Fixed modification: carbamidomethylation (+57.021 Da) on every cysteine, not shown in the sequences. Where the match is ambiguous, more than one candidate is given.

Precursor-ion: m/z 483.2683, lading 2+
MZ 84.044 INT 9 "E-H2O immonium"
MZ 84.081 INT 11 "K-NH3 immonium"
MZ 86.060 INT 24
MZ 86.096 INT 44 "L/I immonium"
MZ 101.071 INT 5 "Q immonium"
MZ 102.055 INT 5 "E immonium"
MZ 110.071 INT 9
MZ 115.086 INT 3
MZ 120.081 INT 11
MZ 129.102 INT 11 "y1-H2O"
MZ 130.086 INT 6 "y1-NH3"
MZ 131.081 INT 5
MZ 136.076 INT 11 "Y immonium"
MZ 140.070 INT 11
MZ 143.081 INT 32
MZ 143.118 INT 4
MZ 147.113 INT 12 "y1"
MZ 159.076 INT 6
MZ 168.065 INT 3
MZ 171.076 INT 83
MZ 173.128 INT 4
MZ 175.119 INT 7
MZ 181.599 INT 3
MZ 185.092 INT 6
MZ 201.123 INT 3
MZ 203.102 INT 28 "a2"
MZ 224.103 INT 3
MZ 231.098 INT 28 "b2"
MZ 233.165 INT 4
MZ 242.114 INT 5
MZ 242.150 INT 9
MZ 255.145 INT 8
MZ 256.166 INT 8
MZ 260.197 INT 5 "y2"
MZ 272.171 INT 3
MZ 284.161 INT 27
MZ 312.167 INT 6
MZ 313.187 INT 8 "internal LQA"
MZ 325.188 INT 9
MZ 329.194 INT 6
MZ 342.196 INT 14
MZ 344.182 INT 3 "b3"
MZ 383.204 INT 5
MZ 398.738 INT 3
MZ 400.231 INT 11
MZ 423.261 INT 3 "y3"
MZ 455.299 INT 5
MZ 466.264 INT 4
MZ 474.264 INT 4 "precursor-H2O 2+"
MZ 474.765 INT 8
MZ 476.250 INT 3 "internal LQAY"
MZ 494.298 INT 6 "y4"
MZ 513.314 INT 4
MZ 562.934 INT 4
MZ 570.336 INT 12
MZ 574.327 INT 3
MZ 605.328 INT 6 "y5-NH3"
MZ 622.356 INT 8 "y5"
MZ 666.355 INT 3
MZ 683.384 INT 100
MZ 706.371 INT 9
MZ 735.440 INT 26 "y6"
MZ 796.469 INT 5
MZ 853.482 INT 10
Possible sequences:
1) TELQAYIK | very strong, 99%
Formula: C44H72N10O14
Monoisotopic mass: 964.5229 Da
Cleavages seen: 6 of 7
From protein: Adenylyl cyclase-associated protein 1 (CAP1, Q01518)
Observed mass: 964.522 Da
Order not shown by the fragments: T1-E2

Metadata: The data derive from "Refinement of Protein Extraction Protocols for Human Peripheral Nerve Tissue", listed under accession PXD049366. Source species: Homo sapiens. Sample details: material: sural nerve tissue, fresh frozen; extract: RIPA buffer then 8 M urea, Bullet Blender; dose: 4700 µg tissue. Enzymatic digestion was performed using trypsin. Fragment spectra were generated by HCD and measured on Orbitrap Eclipse.